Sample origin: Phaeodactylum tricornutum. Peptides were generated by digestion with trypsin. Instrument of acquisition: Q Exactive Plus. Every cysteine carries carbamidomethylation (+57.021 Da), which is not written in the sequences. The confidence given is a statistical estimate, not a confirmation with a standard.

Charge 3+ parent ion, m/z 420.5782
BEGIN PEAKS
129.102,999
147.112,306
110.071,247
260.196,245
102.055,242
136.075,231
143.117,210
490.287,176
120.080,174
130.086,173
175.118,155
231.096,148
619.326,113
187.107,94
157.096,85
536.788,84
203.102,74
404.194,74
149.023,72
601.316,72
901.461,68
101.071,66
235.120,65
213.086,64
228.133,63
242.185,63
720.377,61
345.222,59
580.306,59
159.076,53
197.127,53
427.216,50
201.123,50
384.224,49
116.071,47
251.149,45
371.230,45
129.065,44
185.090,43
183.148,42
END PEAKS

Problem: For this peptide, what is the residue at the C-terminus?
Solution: K, lysine.

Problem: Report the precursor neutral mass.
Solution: From (m/z − 1.00728) × 3 we get 1258.713 Da.

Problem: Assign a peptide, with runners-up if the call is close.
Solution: IKVGAATETELK
Assignment confidence: 0.99
Could also be: n/a

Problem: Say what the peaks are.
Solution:
immonium E 102.055
y1-H2O 129.102
y1-NH3 130.086
y1 147.112
int VGA 228.133
b2 242.185
y2 260.196
y3-H2O 371.230
y4 490.287
y5-H2O 601.316
y5 619.326
y6 720.377
y9-H2O 901.461